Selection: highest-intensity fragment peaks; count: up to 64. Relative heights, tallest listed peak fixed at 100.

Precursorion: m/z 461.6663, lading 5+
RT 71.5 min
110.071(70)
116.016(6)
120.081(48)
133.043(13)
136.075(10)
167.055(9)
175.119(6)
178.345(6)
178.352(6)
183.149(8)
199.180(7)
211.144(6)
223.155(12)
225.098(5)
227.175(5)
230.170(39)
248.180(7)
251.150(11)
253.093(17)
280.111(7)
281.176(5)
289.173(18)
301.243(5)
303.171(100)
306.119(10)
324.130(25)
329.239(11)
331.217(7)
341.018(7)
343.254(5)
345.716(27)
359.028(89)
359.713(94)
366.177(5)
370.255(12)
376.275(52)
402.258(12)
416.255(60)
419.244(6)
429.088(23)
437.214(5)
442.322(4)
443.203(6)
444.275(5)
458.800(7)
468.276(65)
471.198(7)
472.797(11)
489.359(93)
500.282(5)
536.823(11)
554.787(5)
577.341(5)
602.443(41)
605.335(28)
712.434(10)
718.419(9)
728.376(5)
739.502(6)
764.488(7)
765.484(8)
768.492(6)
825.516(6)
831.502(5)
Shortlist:
  (tmt)-THHLLIQC(cam)FADHILK(tmt) (99%)
PTMs: a TMT 6/10/11-plex tag on the N-terminus, carbamidomethylation on C8 and a TMT 6/10/11-plex tag on K15
Chemical formula: C100[13C]8H172N26[15N]2O25S
Calculated monoisotopic mass: 2303.2978 Da
Intensity explained: 70%
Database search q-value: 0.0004
From protein: Ferrochelatase, mitochondrial (FECH, P22830)
Protein positions: 229-243
Species: Homo sapiens
Observed mass: 2303.295 Da
Termini: one end was not made by the enzyme
Matched peaks:
* 110.071 = immonium H
* 120.081 = immonium F
* 133.043 = immonium C(cam)
* 199.180 = LL-CO internal
* 223.155 = HL-CO internal
* 225.098 = DH-CO internal
* 227.175 = LL internal
* 230.170 = intact tag
* 251.150 = HL internal
* 253.093 = DH internal
* 303.171 = b3^2+
* 324.130 = ADH internal
* 331.217 = b1
* 359.713 = b4^2+
* 366.177 = DHI internal
* 370.255 = y4^2+
* 376.275 = y1
* 416.255 = b5^2+
* 437.214 = ADHI internal
* 468.276 = b2
* 471.198 = FADH internal
* 472.797 = b6^2+
* 489.359 = y2
* 536.823 = b7^2+
* 577.341 = a3
* 602.443 = y3
* 605.335 = b3
* 718.419 = b4
* 739.502 = y4
* 831.502 = b5

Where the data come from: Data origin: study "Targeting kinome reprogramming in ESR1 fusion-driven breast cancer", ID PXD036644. Species in the dataset: Homo sapiens and Mus musculus. Conditions of this sample: material: patient-derived xenograft tumor; clinical group: ER-positive breast cancer; fraction: 04. Protease: trypsin. Mass spectrometer: LTQ Orbitrap. Fragmentation method: HCD.